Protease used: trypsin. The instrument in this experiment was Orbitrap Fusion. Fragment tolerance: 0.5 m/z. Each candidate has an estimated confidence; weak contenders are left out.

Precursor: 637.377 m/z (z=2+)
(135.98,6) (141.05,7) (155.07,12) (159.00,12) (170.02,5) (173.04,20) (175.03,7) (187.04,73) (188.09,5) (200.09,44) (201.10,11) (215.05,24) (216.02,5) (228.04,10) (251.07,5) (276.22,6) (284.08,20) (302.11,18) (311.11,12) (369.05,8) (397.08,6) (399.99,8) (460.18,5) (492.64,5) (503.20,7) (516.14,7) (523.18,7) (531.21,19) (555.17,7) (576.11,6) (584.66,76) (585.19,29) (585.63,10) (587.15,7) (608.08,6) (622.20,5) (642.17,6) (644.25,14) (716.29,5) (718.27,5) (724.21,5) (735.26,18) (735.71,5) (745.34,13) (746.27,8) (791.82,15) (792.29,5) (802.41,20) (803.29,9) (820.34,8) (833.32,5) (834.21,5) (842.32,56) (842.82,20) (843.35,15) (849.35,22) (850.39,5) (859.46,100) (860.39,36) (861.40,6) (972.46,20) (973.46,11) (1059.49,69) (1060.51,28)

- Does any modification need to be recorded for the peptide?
  No modification to report.

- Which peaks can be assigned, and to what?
  175.03  y1 +R
460.18  y4 +ALT
531.21  y5 +A
644.25  y6 +L
745.34  y7 +T
802.41  y8 +G
859.46  y9 +G
972.46  y10 +I
1059.49  y11 +S
215.05  b2 +TL
302.11  b3 +S
842.32  y9-NH3
284.08  b3-H2O
397.08  b4-H2O
187.04  a2
746.27  y7 isotope
803.29  y8 isotope
860.39  y9 isotope
973.46  y10 isotope
1060.51  y11 isotope

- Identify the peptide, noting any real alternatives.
  TLSIGGTLAALTR
Probability: 0.99

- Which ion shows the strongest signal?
  The peak at m/z 859.46 is y9: the last 9 residues (GGTLAALTR), charge 1+.

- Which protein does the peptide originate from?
  tRNA pseudouridine synthase B (truB, Q112N2), residues 183 to 195.

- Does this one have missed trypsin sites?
  Zero missed sites.